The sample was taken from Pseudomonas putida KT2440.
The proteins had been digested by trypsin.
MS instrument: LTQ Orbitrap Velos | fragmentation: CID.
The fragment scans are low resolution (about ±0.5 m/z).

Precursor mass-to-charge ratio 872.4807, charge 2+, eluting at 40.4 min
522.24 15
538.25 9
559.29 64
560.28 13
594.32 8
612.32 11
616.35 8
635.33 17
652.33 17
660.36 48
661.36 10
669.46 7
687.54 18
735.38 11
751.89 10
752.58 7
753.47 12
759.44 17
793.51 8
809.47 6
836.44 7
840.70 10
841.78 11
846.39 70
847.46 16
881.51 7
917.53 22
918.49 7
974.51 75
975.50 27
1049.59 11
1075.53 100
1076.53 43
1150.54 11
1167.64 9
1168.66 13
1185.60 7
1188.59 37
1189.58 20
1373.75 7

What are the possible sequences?
QIEK[+57.0215]LTGASVTPISSR
Confidence: 85%

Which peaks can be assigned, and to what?
559.29 -> y5, 660.36 -> y6, 759.44 -> y7, 846.39 -> y8, 917.53 -> y9, 974.51 -> y10, 1075.53 -> y11, 1188.59 -> y12, 1373.75 -> y13, 687.54 -> y13^2, 751.89 -> y14^2, 669.46 -> b5, 1185.60 -> b11, 538.25 -> b4-H2O, 652.33 -> b5-NH3, 753.47 -> b6-NH3, 809.47 -> b7-H2O, 881.51 -> b8-NH3, 1167.64 -> b11-H2O, 1168.66 -> b11-NH3, 560.28 -> y5 13C, 661.36 -> y6 13C, 847.46 -> y8 13C, 918.49 -> y9 13C, 975.50 -> y10 13C, 1076.53 -> y11 13C, 1189.58 -> y12 13C

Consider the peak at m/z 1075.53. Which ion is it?
For m/z 1075.53, the assignment is y11: the last 11 residues (TGASVTPISSR), charge 1+.

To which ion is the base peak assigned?
The peak at m/z 1075.53 is y11: the last 11 residues (TGASVTPISSR), charge 1+.

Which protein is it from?
Polyhydroxyalkanoate granule-associated protein GA2 (PP_5007, Q88D21), residues 127 to 142.